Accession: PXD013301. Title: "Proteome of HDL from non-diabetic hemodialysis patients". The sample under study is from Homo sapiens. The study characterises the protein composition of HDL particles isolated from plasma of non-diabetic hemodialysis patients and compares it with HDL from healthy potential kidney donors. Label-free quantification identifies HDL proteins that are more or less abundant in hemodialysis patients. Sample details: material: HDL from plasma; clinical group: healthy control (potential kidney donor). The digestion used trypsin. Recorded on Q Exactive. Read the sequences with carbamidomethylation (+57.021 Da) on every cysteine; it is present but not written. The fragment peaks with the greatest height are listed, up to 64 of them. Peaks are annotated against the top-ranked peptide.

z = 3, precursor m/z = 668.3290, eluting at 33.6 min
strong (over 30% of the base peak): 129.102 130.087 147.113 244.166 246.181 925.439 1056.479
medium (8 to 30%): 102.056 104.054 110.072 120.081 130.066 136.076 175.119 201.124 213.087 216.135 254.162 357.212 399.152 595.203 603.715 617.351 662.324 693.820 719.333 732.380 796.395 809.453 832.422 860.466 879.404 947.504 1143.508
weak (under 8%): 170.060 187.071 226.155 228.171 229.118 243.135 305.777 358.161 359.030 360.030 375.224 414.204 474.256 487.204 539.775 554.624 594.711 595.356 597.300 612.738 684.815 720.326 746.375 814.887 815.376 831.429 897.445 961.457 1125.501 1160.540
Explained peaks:
y1 +K 147.11
y2 +V 246.18
y3 +E 375.22
y5 +LE 617.35
y6 +D 732.38
y7 +K 860.47
y8 +S 947.50
y8++ 474.26
y9++ +M 539.78
y12++ +RQE 746.38
y14++ +GL 831.43
y14+++ 554.62
b2 +ET[Dehydrated] 213.09
b4 +EG 399.15
b7 +LRQ 796.40
b8 +E 925.44
b9 +M 1056.48
b10 +S 1143.51
b12++ +KD 693.82
b14++ +LE 814.89
b15++ +E 879.40
y1-H2O 129.10
y1-NH3 130.09
y2-H2O 228.17
y3-H2O 357.21
b10-H2O 1125.50
b12-H2O++ 684.82
a1 102.06
a8 897.45
prec-H2O+++ 662.32
internal EG 187.07
internal DL-CO 201.12
internal SK 216.14
internal DL 229.12
internal LE 243.14
internal DLE 358.16
internal DLEE 487.20
imm. M 104.05
Candidate peptides:
  ET[Dehydrated]EGLRQEMSKDLEEVK (prob. 35%)
  ETE[Dehydrated]GLRQEMSKDLEEVK (prob. 30%)
  E[Dehydrated]TEGLRQEMSKDLEEVK (prob. 25%)
Protein's organism: Homo sapiens